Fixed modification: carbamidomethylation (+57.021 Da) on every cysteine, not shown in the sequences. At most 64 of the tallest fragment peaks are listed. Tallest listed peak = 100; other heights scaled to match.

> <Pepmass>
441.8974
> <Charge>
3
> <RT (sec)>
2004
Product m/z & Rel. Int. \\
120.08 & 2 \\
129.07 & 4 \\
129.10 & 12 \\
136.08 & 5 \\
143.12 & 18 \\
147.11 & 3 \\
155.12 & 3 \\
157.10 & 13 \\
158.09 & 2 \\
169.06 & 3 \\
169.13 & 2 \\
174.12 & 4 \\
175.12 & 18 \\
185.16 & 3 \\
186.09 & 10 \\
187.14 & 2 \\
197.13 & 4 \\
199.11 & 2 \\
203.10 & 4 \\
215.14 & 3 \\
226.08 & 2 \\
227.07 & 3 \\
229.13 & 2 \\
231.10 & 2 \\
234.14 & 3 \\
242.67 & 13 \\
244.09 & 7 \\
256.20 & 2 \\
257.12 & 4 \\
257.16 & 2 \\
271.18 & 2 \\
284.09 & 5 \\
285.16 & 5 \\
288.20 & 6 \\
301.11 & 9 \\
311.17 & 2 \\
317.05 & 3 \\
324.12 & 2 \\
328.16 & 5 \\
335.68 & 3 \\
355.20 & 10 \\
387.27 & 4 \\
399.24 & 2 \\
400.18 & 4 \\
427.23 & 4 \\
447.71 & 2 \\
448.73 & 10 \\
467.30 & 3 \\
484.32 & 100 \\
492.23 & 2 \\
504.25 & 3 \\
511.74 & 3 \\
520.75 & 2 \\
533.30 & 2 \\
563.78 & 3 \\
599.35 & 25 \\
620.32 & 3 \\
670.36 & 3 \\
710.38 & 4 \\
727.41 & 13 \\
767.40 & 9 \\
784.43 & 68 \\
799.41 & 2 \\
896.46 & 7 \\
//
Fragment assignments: 175.12 [y1] | 670.36 [y8] | 335.68 [y8++] | 129.07 [b2] | 158.09 [y1-NH3] | 229.13 [y2-NH3]
Assignment: GAAAAAGSPGPGAAAAR - medium; or M[+15.9949]MRLRGSGMLR - very low
Another sequence also explains some of the peaks.
Observed mass: 1322.670 Da

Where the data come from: Sample: Homo sapiens. Conditions of this sample: strain: LNCaP; material: nuclear lysate. Digestion enzyme: trypsin. Fragmentation by HCD; spectra measured on Orbitrap Exploris 480.